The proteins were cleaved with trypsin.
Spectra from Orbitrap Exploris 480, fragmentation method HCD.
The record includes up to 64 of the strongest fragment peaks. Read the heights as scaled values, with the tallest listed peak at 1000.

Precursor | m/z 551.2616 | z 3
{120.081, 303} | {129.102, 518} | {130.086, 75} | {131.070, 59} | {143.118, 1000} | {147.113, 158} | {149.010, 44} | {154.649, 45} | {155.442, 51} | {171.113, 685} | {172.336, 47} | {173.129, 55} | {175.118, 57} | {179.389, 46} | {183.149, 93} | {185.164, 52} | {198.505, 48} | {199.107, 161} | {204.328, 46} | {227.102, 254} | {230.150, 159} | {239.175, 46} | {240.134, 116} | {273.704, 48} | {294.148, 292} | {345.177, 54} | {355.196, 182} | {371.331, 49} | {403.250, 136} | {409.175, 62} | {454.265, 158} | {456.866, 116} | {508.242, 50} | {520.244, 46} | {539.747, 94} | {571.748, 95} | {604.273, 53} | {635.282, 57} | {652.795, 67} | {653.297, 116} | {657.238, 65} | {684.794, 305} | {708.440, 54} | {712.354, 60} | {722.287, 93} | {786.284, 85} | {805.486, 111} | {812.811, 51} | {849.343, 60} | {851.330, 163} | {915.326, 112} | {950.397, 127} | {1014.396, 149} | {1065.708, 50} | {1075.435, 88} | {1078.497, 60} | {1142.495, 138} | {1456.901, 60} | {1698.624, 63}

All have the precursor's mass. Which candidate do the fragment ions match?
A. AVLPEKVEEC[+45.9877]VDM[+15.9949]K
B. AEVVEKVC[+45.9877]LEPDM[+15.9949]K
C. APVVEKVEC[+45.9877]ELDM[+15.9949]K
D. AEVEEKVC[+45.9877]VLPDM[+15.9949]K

A. Counting the matched b and y ions gives 12 for A, 4 for B, 3 for C and 3 for D.

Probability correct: 99%
Assigned peaks: [(129.102, "y1-H2O"), (130.086, "y1-NH3"), (143.118, "a2"), (147.113, "y1"), (171.113, "b2"), (199.107, "internal PE-CO"), (227.102, "internal PE"), (230.150, "y2-CH4SO"), (294.148, "y2"), (345.177, "y3-CH4SO"), (355.196, "internal PEK"), (409.175, "y3"), (454.265, "internal PEKV"), (456.866, "y11 3+"), (508.242, "y4"), (539.747, "y9-CH4SO 2+"), (571.748, "y9 2+"), (652.795, "y11-CH4SO 2+"), (657.238, "y5"), (684.794, "y11 2+"), (712.354, "internal PEKVEE"), (722.287, "y6-CH4SO"), (786.284, "y6"), (851.330, "y7-CH4SO"), (915.326, "y7"), (950.397, "y8-CH4SO"), (1014.396, "y8"), (1078.497, "y9-CH4SO"), (1142.495, "y9")]